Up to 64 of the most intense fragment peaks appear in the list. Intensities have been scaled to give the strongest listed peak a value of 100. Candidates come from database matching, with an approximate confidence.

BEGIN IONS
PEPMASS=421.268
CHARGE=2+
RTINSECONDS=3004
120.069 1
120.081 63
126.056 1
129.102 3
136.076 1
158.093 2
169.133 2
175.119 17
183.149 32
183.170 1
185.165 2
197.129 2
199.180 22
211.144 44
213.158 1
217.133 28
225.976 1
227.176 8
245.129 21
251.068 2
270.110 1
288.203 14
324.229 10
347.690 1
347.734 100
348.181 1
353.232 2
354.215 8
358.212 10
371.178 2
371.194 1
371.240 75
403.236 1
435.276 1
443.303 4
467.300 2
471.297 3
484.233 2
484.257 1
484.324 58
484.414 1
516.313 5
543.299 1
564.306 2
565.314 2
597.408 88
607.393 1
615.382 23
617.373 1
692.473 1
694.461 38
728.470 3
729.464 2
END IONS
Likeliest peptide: FPLIPVR
Conf.: 99%
Alternatives: nothing close
Calculated mass: 840.5222 Da
Share of listed intensity explained: 89%
Bonds covered: 5 of 6
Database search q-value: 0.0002
Protein: Sulfotransferase (sult1st6, A0A2U9CM99)
Position in protein: 23-29
Species: Scophthalmus maximus
Measured neutral mass: 840.521 Da
Peak annotations: 120.081 (imm. F) | 158.093 (y1-NH3) | 169.133 (internal PV-CO) | 175.119 (y1) | 183.149 (internal PL-CO) | 197.129 (internal PV) | 199.180 (internal LI-CO) | 211.144 (internal PL) | 217.133 (a2) | 227.176 (internal LI) | 245.129 (b2) | 324.229 (internal PLI) | 347.734 (y6^2+) | 353.232 (y3-H2O) | 354.215 (y3-NH3) | 358.212 (b3) | 371.240 (y3) | 443.303 (a4) | 467.300 (y4-NH3) | 471.297 (b4) | 484.324 (y4) | 597.408 (y5) | 694.461 (y6)

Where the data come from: organism=Scophthalmus maximus. Recorded for this sample: material: liver lipid droplets; time: 48 hours post-injection; treatment: PBS injection (control). Proteolysis: trypsin. MS instrument: Q Exactive HF | fragmentation: HCD.